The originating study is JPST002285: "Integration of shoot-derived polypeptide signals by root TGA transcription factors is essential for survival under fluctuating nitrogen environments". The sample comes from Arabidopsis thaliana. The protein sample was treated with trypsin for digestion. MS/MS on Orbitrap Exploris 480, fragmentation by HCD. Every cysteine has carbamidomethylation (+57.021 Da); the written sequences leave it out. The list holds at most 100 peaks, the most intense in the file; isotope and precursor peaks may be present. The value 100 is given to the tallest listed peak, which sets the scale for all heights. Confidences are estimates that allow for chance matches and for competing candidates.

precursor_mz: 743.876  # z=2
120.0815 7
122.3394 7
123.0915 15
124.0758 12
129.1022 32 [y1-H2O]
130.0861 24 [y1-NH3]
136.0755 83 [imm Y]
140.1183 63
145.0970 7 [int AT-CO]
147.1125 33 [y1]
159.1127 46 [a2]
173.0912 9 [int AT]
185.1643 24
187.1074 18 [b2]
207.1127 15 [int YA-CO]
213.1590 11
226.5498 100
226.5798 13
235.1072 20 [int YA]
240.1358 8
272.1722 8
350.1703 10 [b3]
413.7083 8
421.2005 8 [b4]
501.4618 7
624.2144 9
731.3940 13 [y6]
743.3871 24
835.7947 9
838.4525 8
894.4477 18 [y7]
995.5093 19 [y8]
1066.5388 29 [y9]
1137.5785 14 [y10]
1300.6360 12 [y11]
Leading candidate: SVYAATYNEDLLK (0.99)
Calculated mass: 1485.7351 Da
Share of listed intensity explained: 55%
Cleavages seen: 7 of 12
Neutral mass: 1485.737 Da
Stretches of unproven order: S1-V2, N8-L12